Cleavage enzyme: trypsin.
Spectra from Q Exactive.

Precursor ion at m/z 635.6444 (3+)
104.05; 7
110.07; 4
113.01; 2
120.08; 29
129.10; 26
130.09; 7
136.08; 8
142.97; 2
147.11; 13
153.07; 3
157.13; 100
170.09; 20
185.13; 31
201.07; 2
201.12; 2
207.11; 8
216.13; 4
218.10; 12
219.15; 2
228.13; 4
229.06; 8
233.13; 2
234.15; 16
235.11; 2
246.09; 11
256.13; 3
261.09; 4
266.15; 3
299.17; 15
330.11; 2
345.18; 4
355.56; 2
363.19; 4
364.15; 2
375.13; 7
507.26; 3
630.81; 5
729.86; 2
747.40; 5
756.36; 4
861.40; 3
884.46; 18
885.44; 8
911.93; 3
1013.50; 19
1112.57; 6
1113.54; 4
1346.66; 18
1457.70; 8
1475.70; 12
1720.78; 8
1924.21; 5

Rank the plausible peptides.
AINMESFVEHREVESK
Confidence in the match: very strong, 99%
Runners-up: none close

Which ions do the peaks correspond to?
147.11	y1
234.15	y2
363.19	y3
747.40	y6
884.46	y7
1013.50	y8
507.26	y8 2+
1112.57	y9
1346.66	y11
1475.70	y12
1720.78	y14
185.13	b2
299.17	b3
129.10	y1-H2O
130.09	y1-NH3
216.13	y2-H2O
345.18	y3-H2O
1457.70	y12-H2O
729.86	y12-NH3 2+
157.13	a2
207.11	int SF-CO
218.10	int NM-CO
228.13	int IN
235.11	int SF
246.09	int NM
261.09	int ME
364.15	int ESF
375.13	int NME
104.05	imm. M
110.07	imm. H
120.08	imm. F

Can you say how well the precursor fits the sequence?
The computed m/z is 635.6439; the error is therefore +0.8 ppm.

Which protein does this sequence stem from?
Putative 2-oxoacid-flavodoxin fused oxidoreductase:conserved protein 4Fe-4S cluster binding protein (ydbK, A0A0B7GX55, Treponema phagedenis), residues 774 to 789 (not unique: other genes encoding it, 1).

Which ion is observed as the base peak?
Ion: a2. m/z: 157.13. Corresponds to the first 2 residues (AI), charge 1+, minus CO.